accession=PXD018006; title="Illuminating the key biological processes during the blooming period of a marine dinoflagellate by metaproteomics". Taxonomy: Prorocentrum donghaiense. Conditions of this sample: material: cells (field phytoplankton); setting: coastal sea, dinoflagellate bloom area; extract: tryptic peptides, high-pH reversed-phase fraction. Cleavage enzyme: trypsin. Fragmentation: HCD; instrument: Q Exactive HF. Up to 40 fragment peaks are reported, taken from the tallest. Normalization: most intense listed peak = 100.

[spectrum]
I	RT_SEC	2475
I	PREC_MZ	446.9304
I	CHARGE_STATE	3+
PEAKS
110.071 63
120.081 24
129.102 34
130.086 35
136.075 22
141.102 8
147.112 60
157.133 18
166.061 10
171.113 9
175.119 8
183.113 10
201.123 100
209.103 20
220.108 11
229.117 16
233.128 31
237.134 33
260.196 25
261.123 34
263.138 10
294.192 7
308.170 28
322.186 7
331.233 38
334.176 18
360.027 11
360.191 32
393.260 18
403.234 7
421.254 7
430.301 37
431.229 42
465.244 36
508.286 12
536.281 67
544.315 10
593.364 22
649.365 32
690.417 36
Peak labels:
y1 147.112
y2 260.196
y3 331.233
y4 430.301
y5 593.364
y6 690.417
b2 229.117
b4 465.244
b4^2 233.128
b5 536.281
b6 649.365
y1-H2O 129.102
y1-NH3 130.086
a2 201.123
a5 508.286
internal VA 171.113
internal HA 209.103
internal VH 237.134
internal PY 261.123
internal YV 263.138
internal VHA 308.170
internal HAI 322.186
internal YVA 334.176
internal PYV 360.191
internal LVHA 421.254
internal PYVA 431.229
internal PYVAI 544.315
immonium H 110.071
immonium Y 136.075
Proposed peptide: DLVHAIPYVAIK - 0.99
Calculated monoisotopic mass: 1337.7707 Da
Cleavages seen: 9 of 11
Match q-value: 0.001